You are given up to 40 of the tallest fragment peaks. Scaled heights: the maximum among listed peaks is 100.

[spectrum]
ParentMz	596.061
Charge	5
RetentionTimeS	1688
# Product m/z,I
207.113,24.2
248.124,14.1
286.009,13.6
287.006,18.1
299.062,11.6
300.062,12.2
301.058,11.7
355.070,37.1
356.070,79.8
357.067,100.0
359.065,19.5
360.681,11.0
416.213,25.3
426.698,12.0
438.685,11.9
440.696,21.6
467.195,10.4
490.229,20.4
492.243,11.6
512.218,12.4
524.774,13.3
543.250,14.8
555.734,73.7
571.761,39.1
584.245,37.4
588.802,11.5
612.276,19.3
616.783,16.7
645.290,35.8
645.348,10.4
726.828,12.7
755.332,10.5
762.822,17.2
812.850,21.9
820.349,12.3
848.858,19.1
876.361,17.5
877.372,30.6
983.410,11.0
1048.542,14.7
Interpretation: SRPANH[+57.0215]C[+57.0215]VYFYGDEISFSC[+57.0215]HETSR, probability 0.70
Measured neutral mass: 2975.269 Da
Fragment matches:
b6++ 360.681
y7++ 438.685
b7++ 440.696
b8++ 490.229
y4 492.243
y8++ 512.218
y9++ 555.734
b9++ 571.761
y10++ 612.276
b10++ 645.290
b11++ 726.828
b12++ 755.332
y13++ 762.822
b13++ 812.850
y7 876.361
b14++ 877.372

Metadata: Experimental condition: material: plasma. Digestion of the proteins employed trypsin. Fragmentation by HCD.